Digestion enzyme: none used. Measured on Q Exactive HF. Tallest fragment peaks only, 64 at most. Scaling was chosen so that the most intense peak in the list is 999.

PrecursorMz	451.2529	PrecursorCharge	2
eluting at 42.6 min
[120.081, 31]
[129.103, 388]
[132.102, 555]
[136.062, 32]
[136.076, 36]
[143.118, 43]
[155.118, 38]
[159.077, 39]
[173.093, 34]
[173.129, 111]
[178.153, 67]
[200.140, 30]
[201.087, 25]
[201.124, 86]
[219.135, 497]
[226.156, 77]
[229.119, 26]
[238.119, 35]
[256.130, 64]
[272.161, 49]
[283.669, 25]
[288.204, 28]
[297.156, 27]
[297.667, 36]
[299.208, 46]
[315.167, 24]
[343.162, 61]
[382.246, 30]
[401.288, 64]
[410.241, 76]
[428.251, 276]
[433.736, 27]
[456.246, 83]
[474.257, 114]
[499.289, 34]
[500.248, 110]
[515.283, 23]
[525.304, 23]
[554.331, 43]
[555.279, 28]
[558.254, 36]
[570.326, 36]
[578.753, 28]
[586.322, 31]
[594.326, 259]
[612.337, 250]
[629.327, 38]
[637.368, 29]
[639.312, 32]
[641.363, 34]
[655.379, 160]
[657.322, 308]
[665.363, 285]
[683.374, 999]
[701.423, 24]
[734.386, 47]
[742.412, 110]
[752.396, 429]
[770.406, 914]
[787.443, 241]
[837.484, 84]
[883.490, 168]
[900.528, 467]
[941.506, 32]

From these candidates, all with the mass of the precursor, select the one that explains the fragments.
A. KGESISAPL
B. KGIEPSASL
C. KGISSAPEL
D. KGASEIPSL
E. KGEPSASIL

Result: B, KGIEPSASL. Count of matched b and y ions: 4 for A, 9 for B, 4 for C, 5 for D and 4 for E.

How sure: very strong
Assignments: y1 +L at 132.102, y2 +S at 219.135, y5 +PSA at 474.257, b3 +KGI at 299.208, b4 +E at 428.251, b5 +P at 525.304, b6 +S at 612.337, b7 +A at 683.374, b8 +S at 770.406, y2-H2O at 201.124, y3-H2O at 272.161, y5-H2O at 456.246, b4-H2O at 410.241, b6-H2O at 594.326, b6-H2O++ at 297.667, b7-H2O at 665.363, b8-H2O at 752.396, a7 at 655.379, a8 at 742.412, SA internal at 159.077, PSA-H2O internal at 238.119, PSA internal at 256.130, PSAS internal at 343.162